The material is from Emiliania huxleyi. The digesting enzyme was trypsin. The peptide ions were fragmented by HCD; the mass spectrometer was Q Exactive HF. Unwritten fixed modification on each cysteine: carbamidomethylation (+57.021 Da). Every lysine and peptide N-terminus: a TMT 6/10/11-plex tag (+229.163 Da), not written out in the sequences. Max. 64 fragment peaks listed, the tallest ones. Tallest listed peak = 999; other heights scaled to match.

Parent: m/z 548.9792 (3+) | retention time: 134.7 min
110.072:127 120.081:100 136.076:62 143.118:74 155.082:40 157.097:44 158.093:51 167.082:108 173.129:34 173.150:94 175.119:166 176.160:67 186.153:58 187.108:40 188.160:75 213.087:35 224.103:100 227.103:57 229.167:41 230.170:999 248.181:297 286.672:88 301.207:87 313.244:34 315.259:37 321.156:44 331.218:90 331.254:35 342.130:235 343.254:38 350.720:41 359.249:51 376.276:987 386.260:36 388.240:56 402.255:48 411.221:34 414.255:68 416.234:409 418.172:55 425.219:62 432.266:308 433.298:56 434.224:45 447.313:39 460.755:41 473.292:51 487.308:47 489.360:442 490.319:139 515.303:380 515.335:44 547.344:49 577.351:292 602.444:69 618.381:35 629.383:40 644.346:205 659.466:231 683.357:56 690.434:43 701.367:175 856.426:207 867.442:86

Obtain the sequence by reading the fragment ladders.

For precursor m/z 548.9792 and charge 3+: neutral mass 1643.916 Da.

y ions in order from the C-terminus, measured from water plus a proton (19.018):
y1 376.276: +357.258 = K(+229.16)
y2 490.319: +114.043 = N
y3 577.351: +87.032 = S
y4 690.434: +113.083 = L/I
From the final y ion to the whole peptide (MH+): 954.49 = a stretch of undetermined residues

Take a proton (1.007) as the start and read the b series from the N-terminus:
b1 301.207: +300.200 = A with the terminal +229.16
b2 416.234: +115.027 = D
b3 515.303: +99.069 = V
b(n) 856.426: +341.123 = a stretch of undetermined residues

b 856.426 plus y 690.434 differs from the neutral mass plus two protons by 99.07 = V

The steps fix ADV(341.123 Da)VLSNK, where a mass stands for residues that they leave open. Mass does not tell L from I, so L stands for either.

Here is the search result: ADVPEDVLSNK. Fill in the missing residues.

341.123: PED, 341.122 by calculation
Total: 1643.914 Da calculated, 1643.916 Da from the precursor.

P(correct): 99%
What each peak is: 230.170 [cleaved tag]; 376.276 [y_1]; 416.234 [b_2]; 515.303 [b_3]; 577.351 [y_3]; 342.130 [PED internal]; 856.426 [b_6]; 490.319 [y_2]; 301.207 [b_1]; 388.240 [a_2]; 359.249 [y_1-NH3]; 473.292 [y_2-NH3]; 487.308 [a_3]; 690.434 [y_4]
Looks chimeric with: TTPDGPSVGLLK (3+, m/z 548.33): 432.266 [b_2]; 489.360 [y_2]; 602.444 [y_3]; 644.346 [b_4]; 659.466 [y_4]; 701.367 [b_5]